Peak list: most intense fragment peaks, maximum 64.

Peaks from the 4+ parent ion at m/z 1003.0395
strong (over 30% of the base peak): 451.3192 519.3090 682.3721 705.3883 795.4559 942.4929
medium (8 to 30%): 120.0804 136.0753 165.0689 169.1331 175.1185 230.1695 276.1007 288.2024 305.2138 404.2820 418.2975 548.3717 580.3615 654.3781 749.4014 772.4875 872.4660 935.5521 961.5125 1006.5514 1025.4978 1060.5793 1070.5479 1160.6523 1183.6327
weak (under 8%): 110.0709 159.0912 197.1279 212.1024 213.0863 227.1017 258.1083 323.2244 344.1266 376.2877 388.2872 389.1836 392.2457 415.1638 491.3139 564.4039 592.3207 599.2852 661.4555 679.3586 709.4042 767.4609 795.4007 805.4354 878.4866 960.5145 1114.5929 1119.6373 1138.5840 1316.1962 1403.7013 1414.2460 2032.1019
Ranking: {"[TMTpro]-VDYIM[Oxidation]QLPVPMDAALNK[TMTpro]EELLEYEEK[TMTpro]": "99%"}
Molecular formula: C162[13C]21H293N33[15N]6O55S2
Intensity explained: 65%
Residues the ladder does not order: P8-L15, N16-L20, L21-E22
Peak labels: immonium Y at 136.0753, int(PV-28) at 169.1331, int(PV) at 197.1279, int(DAA) at 258.1083, int(M[Oxidation]Q) at 276.1007, tag ion at 305.2138, int(PMD) at 344.1266, a(1) at 376.2877, int(IM[Oxidation]Q) at 389.1836, b(1) at 404.2820, int(PMDA) at 415.1638, y(1) at 451.3192, a(2) at 491.3139, b(2) at 519.3090, y(2) at 580.3615, int(PMDAAL) at 599.2852, a(3) at 654.3781, b(3) at 682.3721, y(3) at 709.4042, a(4) at 767.4609, b(4) at 795.4559, int(NK[TMTpro]EE) at 805.4354, y(4) at 872.4660, b(5)-64 at 878.4866, b(5) at 942.4929, b(6)-64 at 1006.5514, b(6) at 1070.5479, y(6) at 1114.5929, b(7)-64 at 1119.6373, b(7) at 1183.6327, y(11) at 2032.1019

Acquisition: This sample is of Mus musculus origin. Sample details: material: chondrocytes; extract: total protein (unenriched); fraction: 04. The peptides result from digestion with trypsin. The mass spectrometer was Orbitrap Fusion Lumos.